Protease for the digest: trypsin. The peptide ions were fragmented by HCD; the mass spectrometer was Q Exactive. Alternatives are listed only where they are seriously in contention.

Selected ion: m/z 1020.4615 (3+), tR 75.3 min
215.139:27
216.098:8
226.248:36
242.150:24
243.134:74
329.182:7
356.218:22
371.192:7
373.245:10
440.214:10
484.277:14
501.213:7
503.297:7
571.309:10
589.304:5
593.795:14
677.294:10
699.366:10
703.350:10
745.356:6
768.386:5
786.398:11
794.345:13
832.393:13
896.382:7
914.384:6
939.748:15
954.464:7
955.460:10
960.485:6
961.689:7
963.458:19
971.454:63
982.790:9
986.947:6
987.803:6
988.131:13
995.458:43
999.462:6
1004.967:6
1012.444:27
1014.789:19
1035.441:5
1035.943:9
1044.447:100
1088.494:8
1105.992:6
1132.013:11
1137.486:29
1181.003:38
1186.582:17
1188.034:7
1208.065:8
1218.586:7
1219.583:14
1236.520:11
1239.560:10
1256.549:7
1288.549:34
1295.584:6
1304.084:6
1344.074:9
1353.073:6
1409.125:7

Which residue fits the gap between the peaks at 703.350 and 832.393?
Difference 129.043, in line with glutamate (E) (residue mass 129.043).

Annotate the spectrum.
ion	m/z
a2	215.139
internal QS	216.098
internal LQ	242.150
b2	243.134
internal LQS	329.182
b3	356.218
internal ELQ	371.192
b4	484.277
internal PM[+15.9949]QQ	501.213
b5	571.309
y6	589.304
y11++	593.795
y12++	677.294
b6	699.366
y7	703.350
y14-H3PO4++	745.356
b7-H2O	768.386
b7	786.398
y14++	794.345
y8	832.393
y24+++	939.748
b8-H2O	954.464
b8-NH3	955.460
y9	960.485
precursor-H3PO4+++	987.803
precursor-H3PO4+++ isotope	988.131
y18-H3PO4++	995.458
y18-CH4SO++	1012.444
precursor-NH3+++	1014.789
y18-H2O++	1035.441
y18-NH3++	1035.943
y18++	1044.447
y19-H3PO4++	1088.494
y20-H3PO4++	1132.013
y19++	1137.486
y20++	1181.003
y11	1186.582
y21-NH3++	1236.520
y22-H3PO4++	1239.560
y22-CH4SO++	1256.549
y22++	1288.549
y23-NH3++	1344.074
y24++	1409.125

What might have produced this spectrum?
1. IELQSQSWPM[+15.9949]QQSFS[+79.9663]PEKENGQTGAR: 95%